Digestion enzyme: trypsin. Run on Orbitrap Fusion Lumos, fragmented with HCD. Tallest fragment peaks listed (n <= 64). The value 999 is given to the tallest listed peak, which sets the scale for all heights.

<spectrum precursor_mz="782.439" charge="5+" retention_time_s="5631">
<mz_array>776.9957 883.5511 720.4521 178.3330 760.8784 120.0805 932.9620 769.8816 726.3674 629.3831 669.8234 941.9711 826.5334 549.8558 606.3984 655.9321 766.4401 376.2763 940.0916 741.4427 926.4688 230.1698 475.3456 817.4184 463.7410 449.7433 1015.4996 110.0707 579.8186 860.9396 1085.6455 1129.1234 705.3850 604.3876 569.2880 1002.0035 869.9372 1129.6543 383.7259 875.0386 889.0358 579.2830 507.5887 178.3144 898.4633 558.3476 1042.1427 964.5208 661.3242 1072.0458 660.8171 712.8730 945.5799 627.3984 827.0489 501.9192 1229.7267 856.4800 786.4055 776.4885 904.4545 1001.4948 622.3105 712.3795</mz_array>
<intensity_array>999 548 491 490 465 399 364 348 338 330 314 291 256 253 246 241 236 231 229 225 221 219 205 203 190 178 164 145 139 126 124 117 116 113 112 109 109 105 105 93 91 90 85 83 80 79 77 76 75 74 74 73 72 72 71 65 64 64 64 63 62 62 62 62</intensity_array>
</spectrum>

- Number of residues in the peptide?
  It contains 30 residues.

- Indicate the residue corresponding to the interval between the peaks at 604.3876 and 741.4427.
  gap=137.0551; residue=histidine (H); residue mass=137.0589

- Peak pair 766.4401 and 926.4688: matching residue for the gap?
  Gap 160.0287: cysteine (C) with carbamidomethylation, residue mass 160.0306.

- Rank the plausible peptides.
  [+229.1629]-GASIAHC[+57.0215]PNSNLSLSSGFLNVLEVLK[+229.1629]HEVK[+229.1629] [confident]

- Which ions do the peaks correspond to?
  110.0707: immonium H, 120.0805: immonium F, 230.1698: tag ion, 376.2763: y1, 383.7259: b6^2, 463.7410: b7^2, 475.3456: y2, 549.8558: y5^2, 558.3476: b4, 569.2880: b9^2, 604.3876: y3, 606.3984: y6^2, 629.3831: b5, 655.9321: y7^2, 660.8171: b11-H2O^2, 661.3242: b11-H2O^2 iso1, 669.8234: b11^2, 720.4521: y8^2, 726.3674: b12^2, 741.4427: y4, 760.8784: b13-H2O^2, 766.4401: b6, 769.8816: b13^2, 776.9957: y9^2, 817.4184: b14-H2O^2, 826.5334: y10^2, 860.9396: b15-H2O^2, 869.9372: b15^2, 875.0386: y11-NH3^2, 883.5511: y11^2, 904.4545: b16-H2O^2, 926.4688: b7, 932.9620: b17-H2O^2, 940.0916: y12^2, 941.9711: b17^2, 1015.4996: b18^2, 1042.1427: y14^2, 1072.0458: b19^2, 1085.6455: y15^2